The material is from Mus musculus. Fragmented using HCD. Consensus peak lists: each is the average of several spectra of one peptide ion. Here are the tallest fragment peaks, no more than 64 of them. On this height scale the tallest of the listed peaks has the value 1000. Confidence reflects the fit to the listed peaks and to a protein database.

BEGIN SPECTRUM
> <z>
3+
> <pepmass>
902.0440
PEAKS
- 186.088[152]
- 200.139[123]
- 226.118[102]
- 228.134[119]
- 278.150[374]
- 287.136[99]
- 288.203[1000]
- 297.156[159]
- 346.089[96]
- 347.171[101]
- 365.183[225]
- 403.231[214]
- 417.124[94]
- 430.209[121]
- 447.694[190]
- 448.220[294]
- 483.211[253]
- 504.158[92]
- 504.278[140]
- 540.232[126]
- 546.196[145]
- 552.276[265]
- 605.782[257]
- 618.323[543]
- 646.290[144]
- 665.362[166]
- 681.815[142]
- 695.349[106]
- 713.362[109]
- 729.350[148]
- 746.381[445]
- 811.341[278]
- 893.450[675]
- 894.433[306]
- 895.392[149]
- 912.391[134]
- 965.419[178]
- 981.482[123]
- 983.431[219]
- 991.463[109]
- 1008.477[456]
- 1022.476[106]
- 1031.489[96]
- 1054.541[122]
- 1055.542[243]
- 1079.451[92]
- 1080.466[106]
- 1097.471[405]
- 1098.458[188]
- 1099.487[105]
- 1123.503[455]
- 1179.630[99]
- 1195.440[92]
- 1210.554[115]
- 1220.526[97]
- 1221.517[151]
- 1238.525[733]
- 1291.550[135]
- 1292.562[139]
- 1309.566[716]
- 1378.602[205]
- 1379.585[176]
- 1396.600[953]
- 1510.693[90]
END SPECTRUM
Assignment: T(+79.97)PPST(+79.97)PPATANLSADDDFQNTDLR - 70% or T(+79.97)PPS(+79.97)TPPATANLSADDDFQNTDLR - 15% or TPPS(+79.97)T(+79.97)PPATANLSADDDFQNTDLR - 10%
The fragments leave the site open.
Species: Mus musculus
Peak labels (top candidate): y2 = 288.203 | y3 = 403.231 | y4 = 504.278 | y5 = 618.323 | y6 = 746.381 | y7 = 893.450 | y8 = 1008.477 | y9 = 1123.503 | y10 = 1238.525 | y11 = 1309.566 | y12 = 1396.600 | b11 = 1195.440 | y6-NH3 = 729.350 | y10-H2O = 1220.526 | y12-H2O = 1378.602 | y12-NH3 = 1379.585 | y19-NH3^2 = 1022.476 | b3-H3PO4 = 278.150 | b4-H3PO4 = 365.183 | b5-H3PO4 = 546.196 | b8-H3PO4 = 811.341 | b9-H3PO4 = 912.391 | b10-H3PO4 = 983.431 | b11-H3PO4 = 1097.471 | b12-H3PO4 = 1210.554 | internal AN = 186.088 | internal NL-CO = 200.139 | internal NL = 228.134 | internal TAN = 287.136 | internal DDD = 346.089 | internal ADDD = 417.124 | internal PPATAN = 552.276 | b11-H3PO4 isotope = 1098.458